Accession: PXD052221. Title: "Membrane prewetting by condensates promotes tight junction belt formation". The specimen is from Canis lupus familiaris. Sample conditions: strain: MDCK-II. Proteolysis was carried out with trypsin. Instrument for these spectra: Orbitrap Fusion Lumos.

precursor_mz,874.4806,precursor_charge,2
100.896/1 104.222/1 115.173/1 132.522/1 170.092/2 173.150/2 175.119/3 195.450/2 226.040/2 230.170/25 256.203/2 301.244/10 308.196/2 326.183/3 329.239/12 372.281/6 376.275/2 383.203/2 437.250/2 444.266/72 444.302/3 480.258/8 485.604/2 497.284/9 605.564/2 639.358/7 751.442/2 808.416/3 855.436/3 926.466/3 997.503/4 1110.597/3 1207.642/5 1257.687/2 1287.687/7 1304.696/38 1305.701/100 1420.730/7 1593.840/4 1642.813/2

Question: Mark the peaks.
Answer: y1 (175.119), y5 (497.284), y7 (639.358), y9 (855.436), y10 (926.466), y11 (997.503), y12 (1110.597), y13 (1207.642), y14 (1304.696), b1 (329.239), b2 (444.266), y3-NH3 (326.183), y4-NH3 (383.203), y5-NH3 (480.258), a1 (301.244), PPL internal (308.196), cleaved tag (230.170)

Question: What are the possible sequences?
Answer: [TMT6plex]-VDPPLAASEAAPGPAR
Match probability: 99%
Close rivals: none

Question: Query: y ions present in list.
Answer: y1, y5, y7, y9, y10, y11, y12, y13 and y14.

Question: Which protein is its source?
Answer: Probable ATP-dependent RNA helicase DDX20 (DDX20, A0A8I3N5S5), residues 35 to 50 (other genes whose proteins hold it: 5).

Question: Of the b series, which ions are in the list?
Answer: b1 and b2.